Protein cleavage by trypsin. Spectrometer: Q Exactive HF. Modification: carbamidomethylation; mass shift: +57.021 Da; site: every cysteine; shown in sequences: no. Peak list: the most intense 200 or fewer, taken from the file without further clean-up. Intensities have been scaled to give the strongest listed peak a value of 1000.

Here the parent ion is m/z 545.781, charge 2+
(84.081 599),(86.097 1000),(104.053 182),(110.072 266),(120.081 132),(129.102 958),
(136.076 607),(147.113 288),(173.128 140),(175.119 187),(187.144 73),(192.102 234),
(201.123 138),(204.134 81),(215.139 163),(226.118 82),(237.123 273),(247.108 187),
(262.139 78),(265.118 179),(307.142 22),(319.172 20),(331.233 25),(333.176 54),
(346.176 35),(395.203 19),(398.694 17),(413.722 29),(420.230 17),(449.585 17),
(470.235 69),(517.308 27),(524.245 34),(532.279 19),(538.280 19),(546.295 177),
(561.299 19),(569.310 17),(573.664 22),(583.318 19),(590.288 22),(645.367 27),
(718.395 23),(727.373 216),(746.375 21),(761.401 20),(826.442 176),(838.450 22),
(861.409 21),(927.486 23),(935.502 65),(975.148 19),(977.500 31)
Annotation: 86.097 (imm. L/I) | 129.102 (y1-H2O) | 136.076 (imm. Y) | 84.081 (imm. K-NH3) | 147.113 (y1) | 237.123 (a2) | 110.072 (imm. H) | 727.373 (y7) | 247.108 (b2-H2O) | 265.118 (b2) | 826.442 (y8) | 173.128 (TV-CO internal) | 201.123 (TV internal) | 204.134 (y2) | 470.235 (y4) | 333.176 (y3) | 346.176 (b3-H2O) | 413.722 (y8++) | 927.486 (y9) | 395.203 (GSIH internal) | 583.318 (y5)
Plausible peptides: {"YTVGSIHEGK": "secure"}
PTMs: none
Formula: C48H75N13O16
Intensity explained: 74%
Bond coverage: 8 of 9
Precursor neutral mass: 1089.547 Da
Order taken from the database: G4-S5